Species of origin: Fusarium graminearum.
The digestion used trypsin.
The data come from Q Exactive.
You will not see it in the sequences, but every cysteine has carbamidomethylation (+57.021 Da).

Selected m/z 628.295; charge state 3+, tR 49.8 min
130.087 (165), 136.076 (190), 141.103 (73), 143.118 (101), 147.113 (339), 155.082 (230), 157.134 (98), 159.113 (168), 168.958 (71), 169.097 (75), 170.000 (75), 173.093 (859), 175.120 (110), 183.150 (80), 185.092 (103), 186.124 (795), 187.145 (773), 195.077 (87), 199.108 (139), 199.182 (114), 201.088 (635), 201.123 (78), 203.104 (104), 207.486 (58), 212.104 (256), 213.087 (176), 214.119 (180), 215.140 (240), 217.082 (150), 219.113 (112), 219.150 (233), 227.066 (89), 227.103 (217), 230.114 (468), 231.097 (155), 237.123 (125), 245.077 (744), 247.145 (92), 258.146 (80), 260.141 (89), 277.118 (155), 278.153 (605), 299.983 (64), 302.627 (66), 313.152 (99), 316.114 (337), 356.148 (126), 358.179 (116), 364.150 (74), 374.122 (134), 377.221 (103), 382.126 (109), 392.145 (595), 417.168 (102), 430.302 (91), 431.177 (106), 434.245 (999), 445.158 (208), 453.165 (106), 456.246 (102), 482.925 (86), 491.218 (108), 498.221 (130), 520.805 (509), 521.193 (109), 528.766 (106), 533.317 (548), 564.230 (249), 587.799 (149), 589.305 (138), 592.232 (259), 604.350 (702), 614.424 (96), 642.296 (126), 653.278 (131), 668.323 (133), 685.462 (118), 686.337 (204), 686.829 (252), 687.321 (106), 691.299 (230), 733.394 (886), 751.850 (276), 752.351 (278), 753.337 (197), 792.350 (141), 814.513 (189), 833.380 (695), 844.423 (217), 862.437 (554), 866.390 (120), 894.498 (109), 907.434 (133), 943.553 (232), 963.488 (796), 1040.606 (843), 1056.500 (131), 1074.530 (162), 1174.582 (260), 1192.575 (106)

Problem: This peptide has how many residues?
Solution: The peptide has 17 residues.

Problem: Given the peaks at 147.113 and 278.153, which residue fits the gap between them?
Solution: Taking the difference yields 131.040, in agreement with methionine (M), residue mass 131.040.

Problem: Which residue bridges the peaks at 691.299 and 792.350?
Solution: Here the gap is 101.051, a match for threonine (T) with its residue mass of 101.048.

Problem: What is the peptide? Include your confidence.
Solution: AEDEFVTQTEEAVGVMK, confident, 99%

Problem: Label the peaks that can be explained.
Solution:
147.11 y1 +K
278.15 y2 +M
377.22 y3 +V
434.25 y4 +G
533.32 y5 +V
604.35 y6 +A
733.39 y7 +E
862.44 y8 +E
963.49 y9 +T
1192.58 y11 +TQ
201.09 b2 +AE
316.11 b3 +D
445.16 b4 +E
592.23 b5 +F
691.30 b6 +V
792.35 b7 +T
130.09 y1-NH3
844.42 y8-H2O
1074.53 y10-NH3
1174.58 y11-H2O
587.80 y11-H2O(2+)
833.38 y15-NH3(2+)
173.09 a2
564.23 a5
201.12 int VT
203.10 int TE-CO
212.10 int TQ-H2O
213.09 int TE-H2O
217.08 int ED-CO
219.15 int FV-CO
227.07 int ED-H2O
230.11 int TQ
231.10 int TE
245.08 int ED
247.15 int FV
277.12 int EF
374.12 int EDE
392.15 int DEF
431.18 int TEEA
491.22 int DEFV
521.19 int EDEF

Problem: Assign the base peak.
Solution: The signal at m/z 434.245 corresponds to y4, namely the last 4 residues (GVMK), charge 1+.